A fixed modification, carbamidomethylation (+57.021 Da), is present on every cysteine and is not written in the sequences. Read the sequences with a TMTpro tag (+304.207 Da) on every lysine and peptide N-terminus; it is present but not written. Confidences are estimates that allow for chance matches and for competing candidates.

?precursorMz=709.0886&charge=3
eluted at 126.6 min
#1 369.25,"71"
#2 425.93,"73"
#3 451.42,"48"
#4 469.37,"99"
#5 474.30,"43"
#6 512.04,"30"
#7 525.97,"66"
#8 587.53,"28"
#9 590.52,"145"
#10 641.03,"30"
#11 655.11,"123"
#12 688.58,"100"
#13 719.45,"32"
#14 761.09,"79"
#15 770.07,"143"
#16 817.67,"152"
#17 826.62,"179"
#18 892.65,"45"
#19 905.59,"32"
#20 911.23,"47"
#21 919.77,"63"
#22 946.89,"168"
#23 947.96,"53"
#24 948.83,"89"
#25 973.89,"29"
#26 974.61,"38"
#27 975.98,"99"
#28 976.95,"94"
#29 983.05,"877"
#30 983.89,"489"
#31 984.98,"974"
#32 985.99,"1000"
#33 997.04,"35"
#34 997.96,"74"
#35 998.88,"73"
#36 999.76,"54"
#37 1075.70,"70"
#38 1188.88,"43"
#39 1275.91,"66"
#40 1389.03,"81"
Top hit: KLSLEEETLWLR
Probability: 0.99
Formula: C85[13C]14H163N19[15N]4O27
Theoretical neutral mass: 2124.2440 Da
Share of listed intensity explained: 29%
Backbone bonds with an ion: 10 of 11
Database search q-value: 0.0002
From protein: N-alpha-acetyltransferase 25, NatB auxiliary subunit (NAA25, Q14CX7)
Protein positions: 677-688
Taxon: Homo sapiens
Order not shown by the fragments: W10-L11
Annotated peaks:
#1 369.25,"71" [none]
#2 425.93,"73" [b2(2+)]
#3 451.42,"48" [none]
#4 469.37,"99" [b3(2+)]
#5 474.30,"43" [none]
#6 512.04,"30" [none]
#7 525.97,"66" [b4(2+)]
#8 587.53,"28" [y4]
#9 590.52,"145" [b5(2+)]
#10 641.03,"30" [none]
#11 655.11,"123" [b6(2+)]
#12 688.58,"100" [y5]
#13 719.45,"32" [none]
#14 761.09,"79" [b8-H2O(2+)]
#15 770.07,"143" [b8(2+)]
#16 817.67,"152" [y6]
#17 826.62,"179" [b9(2+)]
#18 892.65,"45" [none]
#19 905.59,"32" [none]
#20 911.23,"47" [none]
#21 919.77,"63" [none]
#22 946.89,"168" [y7]
#23 947.96,"53" [y7 iso1]
#24 948.83,"89" [none]
#25 973.89,"29" [none]
#26 974.61,"38" [none]
#27 975.98,"99" [b11(2+)]
#28 976.95,"94" [none]
#29 983.05,"877" [none]
#30 983.89,"489" [none]
#31 984.98,"974" [none]
#32 985.99,"1000" [none]
#33 997.04,"35" [none]
#34 997.96,"74" [none]
#35 998.88,"73" [none]
#36 999.76,"54" [none]
#37 1075.70,"70" [y8]
#38 1188.88,"43" [y9]
#39 1275.91,"66" [y10]
#40 1389.03,"81" [y11]

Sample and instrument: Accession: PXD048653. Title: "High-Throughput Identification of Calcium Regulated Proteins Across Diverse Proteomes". The origin of the sample is Homo sapiens. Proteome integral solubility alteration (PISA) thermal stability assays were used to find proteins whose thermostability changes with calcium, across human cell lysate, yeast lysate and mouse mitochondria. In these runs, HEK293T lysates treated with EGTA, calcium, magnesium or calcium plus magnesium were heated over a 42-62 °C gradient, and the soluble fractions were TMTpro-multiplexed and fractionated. Sample conditions: strain: HEK293T; material: cell lysate, soluble fraction after heating; treatment: thermal gradient 42-62 °C (PISA). enzyme=trypsin. The measurements used Orbitrap Eclipse as the mass spectrometer and CID for fragmentation. Fragments were measured at unit resolution, so match them within 0.5 m/z.